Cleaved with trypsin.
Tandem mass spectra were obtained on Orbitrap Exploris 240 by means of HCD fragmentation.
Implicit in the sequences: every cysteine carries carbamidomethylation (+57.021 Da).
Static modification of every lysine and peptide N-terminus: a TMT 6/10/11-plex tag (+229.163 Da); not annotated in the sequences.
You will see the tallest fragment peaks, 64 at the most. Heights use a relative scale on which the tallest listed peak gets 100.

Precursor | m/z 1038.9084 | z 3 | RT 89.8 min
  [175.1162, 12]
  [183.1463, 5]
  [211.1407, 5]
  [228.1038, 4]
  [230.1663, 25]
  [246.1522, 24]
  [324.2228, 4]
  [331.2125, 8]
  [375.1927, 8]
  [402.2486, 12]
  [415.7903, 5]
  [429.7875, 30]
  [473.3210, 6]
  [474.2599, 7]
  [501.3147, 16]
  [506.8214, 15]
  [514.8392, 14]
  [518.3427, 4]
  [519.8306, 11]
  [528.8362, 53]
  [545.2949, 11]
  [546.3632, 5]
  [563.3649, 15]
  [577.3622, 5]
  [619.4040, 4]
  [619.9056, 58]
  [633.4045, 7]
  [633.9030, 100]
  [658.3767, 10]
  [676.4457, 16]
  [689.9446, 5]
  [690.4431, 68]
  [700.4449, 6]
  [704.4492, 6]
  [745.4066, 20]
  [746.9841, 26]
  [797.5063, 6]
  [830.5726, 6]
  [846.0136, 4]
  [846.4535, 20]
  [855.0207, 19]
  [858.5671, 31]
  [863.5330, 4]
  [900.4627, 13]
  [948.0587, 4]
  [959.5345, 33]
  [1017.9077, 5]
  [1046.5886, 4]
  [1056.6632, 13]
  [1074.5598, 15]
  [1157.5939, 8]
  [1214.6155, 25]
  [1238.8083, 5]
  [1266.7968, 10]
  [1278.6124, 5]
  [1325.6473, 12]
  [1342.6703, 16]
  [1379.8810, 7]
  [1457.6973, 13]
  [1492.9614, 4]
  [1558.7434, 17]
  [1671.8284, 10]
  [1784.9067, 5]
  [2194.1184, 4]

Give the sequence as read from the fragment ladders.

The precursor m/z of 1038.9084 at charge 3+ translates to a neutral mass of 3113.703 Da.

Series: y; read from: C-terminus; start: water plus a proton (19.018):
y1 175.1162: +156.0984 = R
y2 246.1522: +71.0360 = A
y3 375.1927: +129.0405 = E
y4 474.2599: +99.0672 = V
y5 545.2949: +71.0350 = A
y6 658.3767: +113.0818 = L/I
y7 745.4066: +87.0299 = S
y8 846.4535: +101.0469 = T
y9 959.5345: +113.0810 = L/I
y10 1074.5598: +115.0253 = D
y12 1278.6124: +204.0526 = a gap that fits G + M(+15.99) (order open)
Spacing between the final y ion and MH+: 1836.10 = a gap (residues unknown)

Beginning at a proton (1.007), read the b ions from the N-terminus:
b1 331.2125: +330.2052 = T with the terminal +229.16
b2 402.2486: +71.0361 = A
b3 501.3147: +99.0661 = V
b4 858.5671: +357.2524 = K(+229.16)
b6 1056.6632: +198.0961 = a gap that fits P + T (order open)
b8 1266.7968: +210.1336 = a gap that fits L/I + P (order open)
b9 1379.8810: +113.0842 = L/I
b10 1492.9614: +113.0804 = L/I

b 1492.9614 plus y 1278.6124 differs from the neutral mass plus two protons by 344.14 = a gap (residues unknown)

So far the sequence reads TAVK[198.0961][210.1336]LL[344.14][204.0526]DLTSLAVEAR, with masses in place of the unread parts. Each L may be isoleucine.

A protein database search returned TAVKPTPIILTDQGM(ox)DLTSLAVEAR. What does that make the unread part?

PT weighs 198.100, for the gap of 198.0961.
PI weighs 210.137, for the gap of 210.1336.
TDQ weighs 344.133, for the gap of 344.14.
GM(ox) weighs 204.057, for the gap of 204.0526.
Total: 3113.741 Da calculated, 3113.703 Da from the precursor.

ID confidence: secure
Peak identities: y1 at 175.1162; internal-PI-CO at 183.1463; internal-PI at 211.1407; whole tag at 230.1663; y2 at 246.1522; internal-PII at 324.2228; b1 at 331.2125; y3 at 375.1927; b2 at 402.2486; b4²⁺ at 429.7875; a3 at 473.3210; y4 at 474.2599; b3 at 501.3147; b6-H2O²⁺ at 519.8306; b6²⁺ at 528.8362; y5 at 545.2949; b7²⁺ at 577.3622; b8²⁺ at 633.9030; y6 at 658.3767; b9²⁺ at 690.4431; y7 at 745.4066; b10²⁺ at 746.9841; b11²⁺ at 797.5063; a4 at 830.5726; b12-H2O²⁺ at 846.0136; y8 at 846.4535; b12²⁺ at 855.0207; b4 at 858.5671; y9 at 959.5345; b6 at 1056.6632; y10 at 1074.5598; y11-CH4SO at 1157.5939; y12-CH4SO at 1214.6155; a8 at 1238.8083; b8 at 1266.7968; y12 at 1278.6124; y13-CH4SO at 1342.6703; b9 at 1379.8810; y14-CH4SO at 1457.6973; b10 at 1492.9614; y15-CH4SO at 1558.7434; y16-CH4SO at 1671.8284; y17-CH4SO at 1784.9067